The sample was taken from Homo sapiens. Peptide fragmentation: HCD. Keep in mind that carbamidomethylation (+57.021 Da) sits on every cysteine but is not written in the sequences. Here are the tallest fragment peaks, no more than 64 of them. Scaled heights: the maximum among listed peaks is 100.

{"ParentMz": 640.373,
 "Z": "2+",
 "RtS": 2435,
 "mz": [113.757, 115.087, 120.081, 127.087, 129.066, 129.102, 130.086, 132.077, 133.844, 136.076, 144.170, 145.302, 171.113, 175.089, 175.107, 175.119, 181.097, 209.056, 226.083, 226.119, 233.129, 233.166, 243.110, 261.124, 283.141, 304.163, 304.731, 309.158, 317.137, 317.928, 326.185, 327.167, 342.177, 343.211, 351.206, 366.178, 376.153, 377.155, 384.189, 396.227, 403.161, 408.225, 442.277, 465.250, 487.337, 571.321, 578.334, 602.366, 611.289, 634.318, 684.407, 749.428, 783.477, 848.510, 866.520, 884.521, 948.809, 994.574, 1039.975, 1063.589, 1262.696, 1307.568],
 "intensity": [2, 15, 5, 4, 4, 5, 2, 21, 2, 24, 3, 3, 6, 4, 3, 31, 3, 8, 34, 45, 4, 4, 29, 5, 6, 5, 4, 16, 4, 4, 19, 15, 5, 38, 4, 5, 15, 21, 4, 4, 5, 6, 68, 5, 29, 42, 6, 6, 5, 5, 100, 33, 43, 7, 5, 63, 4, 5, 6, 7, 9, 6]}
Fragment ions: y1 +R 175.119, y3 +PA 343.211, y4 +V 442.277, y5 +E 571.321, y6 +L 684.407, y7 +V 783.477, y8 +T 884.521, b2 +LG 171.113, b4 +PQ 396.227, y3-NH3 326.185, y8-H2O 866.520, y9-H2O 994.574, b6-H2O 578.334, PQ internal 226.119, GPQ internal 283.141, PQT-H2O internal 309.158, PQT internal 327.167, GPQT internal 384.189
Putative peptide: LGPQTVLEVPAR
ID confidence: very strong, 99%
Modifications: none | Explained intensity: 57% | From protein: Transmembrane protein C16orf54 (C16orf54, Q6UWD8) | Location: 137-148 | Organism: Homo sapiens